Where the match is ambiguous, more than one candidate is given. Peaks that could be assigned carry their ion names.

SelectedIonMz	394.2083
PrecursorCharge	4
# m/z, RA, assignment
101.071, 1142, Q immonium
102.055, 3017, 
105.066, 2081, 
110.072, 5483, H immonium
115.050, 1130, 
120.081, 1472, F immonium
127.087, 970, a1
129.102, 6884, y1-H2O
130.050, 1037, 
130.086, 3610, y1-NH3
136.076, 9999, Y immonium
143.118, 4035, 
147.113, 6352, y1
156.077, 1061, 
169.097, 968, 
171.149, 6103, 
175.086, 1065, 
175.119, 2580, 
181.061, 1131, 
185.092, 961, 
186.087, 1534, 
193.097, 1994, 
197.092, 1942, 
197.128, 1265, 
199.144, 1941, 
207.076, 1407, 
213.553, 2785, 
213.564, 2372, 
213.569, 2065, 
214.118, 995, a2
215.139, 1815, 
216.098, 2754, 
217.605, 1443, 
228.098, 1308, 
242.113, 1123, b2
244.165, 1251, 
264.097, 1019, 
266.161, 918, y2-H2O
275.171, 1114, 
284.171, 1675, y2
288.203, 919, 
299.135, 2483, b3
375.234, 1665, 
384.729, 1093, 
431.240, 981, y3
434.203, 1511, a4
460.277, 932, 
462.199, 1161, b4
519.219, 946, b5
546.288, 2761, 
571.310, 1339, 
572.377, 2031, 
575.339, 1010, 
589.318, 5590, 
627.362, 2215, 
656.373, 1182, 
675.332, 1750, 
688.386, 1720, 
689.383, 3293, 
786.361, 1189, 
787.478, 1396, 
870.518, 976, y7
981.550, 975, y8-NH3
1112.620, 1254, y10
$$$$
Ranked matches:
1) (+26.02)-QSGYGGQTKPIFHK (prob. 0.90)
Theoretical neutral mass: 1572.8049 Da
Precursor error: -0.5 ppm
Matched intensity: 38%
Bond coverage: 8 of 13
Order taken from the database: Q1-S2, G6-Q7, T8-I11

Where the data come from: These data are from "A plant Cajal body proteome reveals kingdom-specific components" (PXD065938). The sample was prepared from Nicotiana benthamiana. Proteolytic enzyme: trypsin. Fragments with a clear isotope pattern were recalculated as singly charged ions.